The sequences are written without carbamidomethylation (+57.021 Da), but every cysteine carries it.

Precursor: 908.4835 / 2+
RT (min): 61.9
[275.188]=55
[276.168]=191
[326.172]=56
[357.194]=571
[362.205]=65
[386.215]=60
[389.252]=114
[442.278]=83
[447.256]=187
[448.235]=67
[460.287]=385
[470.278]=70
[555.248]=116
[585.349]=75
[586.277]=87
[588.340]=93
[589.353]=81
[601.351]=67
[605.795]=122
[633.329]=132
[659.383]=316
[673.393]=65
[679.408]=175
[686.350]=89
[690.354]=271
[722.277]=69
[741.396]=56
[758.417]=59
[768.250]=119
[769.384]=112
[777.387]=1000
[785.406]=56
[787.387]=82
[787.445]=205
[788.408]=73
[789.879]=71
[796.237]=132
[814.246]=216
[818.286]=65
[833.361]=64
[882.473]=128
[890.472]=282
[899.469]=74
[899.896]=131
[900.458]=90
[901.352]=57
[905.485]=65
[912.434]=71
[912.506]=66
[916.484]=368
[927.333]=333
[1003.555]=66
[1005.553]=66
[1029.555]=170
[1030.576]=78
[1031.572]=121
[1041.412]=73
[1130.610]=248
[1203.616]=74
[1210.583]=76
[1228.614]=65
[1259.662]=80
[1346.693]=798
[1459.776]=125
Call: LGWISETIEQAQAITR
Match confidence: 99%
Modifications: none | Molecular formula: C80H130N22O26 | Error: -0.1 ppm | Explained intensity: 45% | Neutral mass: 1814.952 Da
Peaks accounted for: 276.168 [y2 +TR]; 389.252 [y3 +I]; 460.287 [y4 +A]; 588.340 [y5 +Q]; 659.383 [y6 +A]; 787.445 [y7 +Q]; 916.484 [y8 +E]; 1029.555 [y9 +I]; 1130.610 [y10 +T]; 1259.662 [y11 +E]; 1346.693 [y12 +S]; 1459.776 [y13 +I]; 357.194 [b3 +LGW]; 470.278 [b4 +I]; 686.350 [b6 +SE]; 787.387 [b7 +T]; 1228.614 [b11]; 442.278 [y4-H2O]; 769.384 [b7-H2O]; 882.473 [b8-H2O]; 899.469 [prec-H2O^2]

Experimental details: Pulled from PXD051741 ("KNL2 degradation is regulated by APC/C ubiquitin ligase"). Sample origin: Arabidopsis thaliana. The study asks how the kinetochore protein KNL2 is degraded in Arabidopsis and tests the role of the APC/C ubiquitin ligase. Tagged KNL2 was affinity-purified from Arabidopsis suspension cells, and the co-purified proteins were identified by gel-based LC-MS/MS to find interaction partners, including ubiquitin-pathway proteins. Experimental condition: extract: IgG bead affinity purification, in-gel tryptic digest. Protein cleavage by trypsin. The spectra were recorded on maXis.